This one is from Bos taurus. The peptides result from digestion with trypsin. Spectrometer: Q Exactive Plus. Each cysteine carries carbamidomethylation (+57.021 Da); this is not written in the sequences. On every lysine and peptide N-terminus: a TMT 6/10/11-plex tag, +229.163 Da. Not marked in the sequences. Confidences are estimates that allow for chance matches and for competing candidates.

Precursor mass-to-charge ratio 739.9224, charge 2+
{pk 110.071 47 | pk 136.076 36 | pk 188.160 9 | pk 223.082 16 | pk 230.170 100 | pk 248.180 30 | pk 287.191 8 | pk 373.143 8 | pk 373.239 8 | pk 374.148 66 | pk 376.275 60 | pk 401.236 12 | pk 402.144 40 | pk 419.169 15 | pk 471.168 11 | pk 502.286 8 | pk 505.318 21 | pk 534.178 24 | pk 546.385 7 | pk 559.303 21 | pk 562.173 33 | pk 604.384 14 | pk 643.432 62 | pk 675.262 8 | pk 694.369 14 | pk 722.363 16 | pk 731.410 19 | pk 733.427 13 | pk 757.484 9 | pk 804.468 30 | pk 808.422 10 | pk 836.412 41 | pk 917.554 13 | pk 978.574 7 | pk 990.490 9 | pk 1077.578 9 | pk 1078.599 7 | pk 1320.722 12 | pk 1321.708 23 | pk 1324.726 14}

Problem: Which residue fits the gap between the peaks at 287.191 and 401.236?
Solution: Taking the difference yields 114.045, in agreement with asparagine (N), residue mass 114.043.

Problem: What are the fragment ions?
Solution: 376.275 y1, 546.385 y3, 643.432 y4, 757.484 y5, 1078.599 y8, 287.191 b1, 401.236 b2, 502.286 b3, 559.303 b4, 722.363 b5, 836.412 b6, 990.490 b8, 373.239 a2, 694.369 a5, 731.410 prec-NH3 2+, 136.076 Y immonium, 230.170 intact tag

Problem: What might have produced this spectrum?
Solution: GNTGYNPGLK (secure)